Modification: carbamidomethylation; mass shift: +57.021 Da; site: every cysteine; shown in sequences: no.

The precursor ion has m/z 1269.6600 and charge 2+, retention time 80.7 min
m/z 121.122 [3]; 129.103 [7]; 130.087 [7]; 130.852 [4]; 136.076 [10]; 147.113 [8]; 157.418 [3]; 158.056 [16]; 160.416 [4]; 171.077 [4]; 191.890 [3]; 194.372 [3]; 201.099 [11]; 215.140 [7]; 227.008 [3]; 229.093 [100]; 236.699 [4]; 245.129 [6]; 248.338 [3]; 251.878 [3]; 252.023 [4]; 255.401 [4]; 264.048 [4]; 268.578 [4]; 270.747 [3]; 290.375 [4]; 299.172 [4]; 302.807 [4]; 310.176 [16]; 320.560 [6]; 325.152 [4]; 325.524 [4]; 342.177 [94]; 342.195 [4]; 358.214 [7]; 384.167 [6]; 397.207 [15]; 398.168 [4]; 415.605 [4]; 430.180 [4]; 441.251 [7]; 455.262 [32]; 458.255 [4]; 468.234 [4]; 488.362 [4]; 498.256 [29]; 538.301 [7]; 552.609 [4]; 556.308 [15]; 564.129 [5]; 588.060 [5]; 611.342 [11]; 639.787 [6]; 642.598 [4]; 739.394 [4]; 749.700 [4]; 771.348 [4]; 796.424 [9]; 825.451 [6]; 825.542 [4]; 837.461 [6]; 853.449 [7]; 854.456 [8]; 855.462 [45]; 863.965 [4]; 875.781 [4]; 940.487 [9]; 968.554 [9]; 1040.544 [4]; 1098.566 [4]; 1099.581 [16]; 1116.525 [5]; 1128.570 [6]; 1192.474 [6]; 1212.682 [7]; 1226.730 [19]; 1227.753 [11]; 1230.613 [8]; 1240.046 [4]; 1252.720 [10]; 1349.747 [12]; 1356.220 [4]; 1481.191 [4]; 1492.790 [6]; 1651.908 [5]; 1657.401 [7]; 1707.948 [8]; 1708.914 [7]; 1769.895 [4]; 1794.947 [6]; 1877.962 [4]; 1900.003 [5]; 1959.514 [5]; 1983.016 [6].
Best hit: (carb)-GGALLTSTSGPGFHLMLPFITSYK
Reliability: secure
Elemental formula: C117H180N28O33S | Theoretical neutral mass: 2537.2988 Da | Matched intensity: 61% | From protein: Erlin-2 (ERLIN2, O94905) | Protein positions: 37-60 | Neutral mass: 2537.305 Da
Peak annotations:
* 147.113 = y1
* 310.176 = y2
* 397.207 = y3
* 498.256 = y4
* 611.342 = y5
* 855.462 = y7
* 968.554 = y8
* 1099.581 = y9
* 1212.682 = y10
* 1349.747 = y11
* 854.456 = y15^2
* 1794.947 = y16
* 1983.016 = y18
* 158.056 = b2
* 229.093 = b3
* 342.177 = b4
* 455.262 = b5
* 556.308 = b6
* 129.103 = y1-H2O
* 130.087 = y1-NH3
* 837.461 = y7-H2O
* 1877.962 = y17-H2O
* 538.301 = b6-H2O
* 201.099 = a3
* 215.140 = int LT
* 245.129 = int PF
* 358.214 = int LML
* 136.076 = imm Y

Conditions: Sample species: Homo sapiens. Conditions of this sample: clinical group: histologically normal; time: adult; material: monocytes; extract: basic reversed-phase peptide fractionation; method: basic reversed-phase fractionation, LTQ Orbitrap Elite; fraction: 07. Protease used: trypsin. Spectra were acquired by HCD fragmentation.